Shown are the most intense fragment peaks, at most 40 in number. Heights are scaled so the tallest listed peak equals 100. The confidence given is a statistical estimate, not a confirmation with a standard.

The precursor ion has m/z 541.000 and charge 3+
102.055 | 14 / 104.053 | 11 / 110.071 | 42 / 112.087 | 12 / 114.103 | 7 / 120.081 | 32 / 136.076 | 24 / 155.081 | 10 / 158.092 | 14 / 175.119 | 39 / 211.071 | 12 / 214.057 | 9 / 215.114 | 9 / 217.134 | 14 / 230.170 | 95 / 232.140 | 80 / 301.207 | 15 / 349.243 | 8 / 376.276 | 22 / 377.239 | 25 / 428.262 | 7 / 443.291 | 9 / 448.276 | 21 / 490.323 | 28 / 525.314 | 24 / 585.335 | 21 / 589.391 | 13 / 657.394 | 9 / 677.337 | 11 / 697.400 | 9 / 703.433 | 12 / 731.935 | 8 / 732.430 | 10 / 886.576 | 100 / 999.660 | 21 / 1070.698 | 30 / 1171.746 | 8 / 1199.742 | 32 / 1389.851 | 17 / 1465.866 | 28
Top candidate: (+229.16)-FIVNTLK(+229.16)DGR [almost certain]
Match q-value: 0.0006; Source protein: Replication protein A 70 kDa DNA-binding subunit (RPA1, P27694); Taxon: Homo sapiens; Observed mass: 1619.978 Da; Order not shown by the fragments: T5-D8
Identified fragments: 230.170 (intact tag) | 232.140 (y2) | 175.119 (y1) | 120.081 (immonium F) | 490.323 (b2) | 377.239 (b1) | 1389.851 (b8) | 158.092 (y1-NH3) | 589.391 (b3) | 112.087 (immonium R-NH3) | 703.433 (b4) | 215.114 (y2-NH3) | 349.243 (a1)

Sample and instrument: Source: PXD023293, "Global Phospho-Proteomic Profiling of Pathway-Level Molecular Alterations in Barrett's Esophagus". Sampled organism(s): Homo sapiens. Conditions of this sample: material: esophageal biopsy; multiplexed: Barrett's esophagus, paired adjacent normal and non-Barrett's control biopsies. enzyme=trypsin. For these measurements the instrument was Q Exactive HF-X. The software merged each recognised isotope cluster into one peak at charge 1.